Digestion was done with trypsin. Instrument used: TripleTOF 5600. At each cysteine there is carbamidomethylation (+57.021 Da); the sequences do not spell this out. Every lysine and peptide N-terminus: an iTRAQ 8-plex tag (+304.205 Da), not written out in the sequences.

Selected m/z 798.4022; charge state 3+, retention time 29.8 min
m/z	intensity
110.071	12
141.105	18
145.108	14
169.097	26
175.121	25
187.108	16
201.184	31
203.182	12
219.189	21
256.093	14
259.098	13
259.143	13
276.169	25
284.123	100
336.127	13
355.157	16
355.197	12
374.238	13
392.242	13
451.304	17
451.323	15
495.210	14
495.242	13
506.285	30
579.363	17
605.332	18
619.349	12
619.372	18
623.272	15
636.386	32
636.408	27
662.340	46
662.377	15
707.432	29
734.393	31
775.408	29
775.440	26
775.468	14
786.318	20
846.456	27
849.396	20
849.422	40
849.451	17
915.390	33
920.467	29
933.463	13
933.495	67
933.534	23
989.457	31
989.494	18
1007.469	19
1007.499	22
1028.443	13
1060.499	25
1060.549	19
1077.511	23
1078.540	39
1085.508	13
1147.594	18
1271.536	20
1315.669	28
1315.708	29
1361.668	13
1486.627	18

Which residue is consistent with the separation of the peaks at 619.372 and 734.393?
The gap amounts to 115.021; the matching residue is aspartate (D) at residue mass 115.027.

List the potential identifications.
SNLDDASAPADVSAIGSLETR (very strong)

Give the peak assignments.
175.121 y1
259.143 y2-NH3
276.169 y2
284.123 internal PAD
392.242 b1
506.285 b2
605.332 y5
619.372 b3
662.340 y6
734.393 b4
775.440 y7
846.456 y8
849.422 b5
920.467 b6
933.495 y9
989.494 b7-H2O
1007.499 b7
1078.540 b8
1147.594 y11
1315.669 y13
1361.668 b11

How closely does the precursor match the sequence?
m/z (calc) = 798.4081; error = -7.4 ppm.

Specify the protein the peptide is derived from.
GBF-interacting protein 1 N-terminal domain-containing protein (Ahy_B04g069756, A0A444ZDI8), residues 401 to 421 (not unique: other genes encoding it, 1).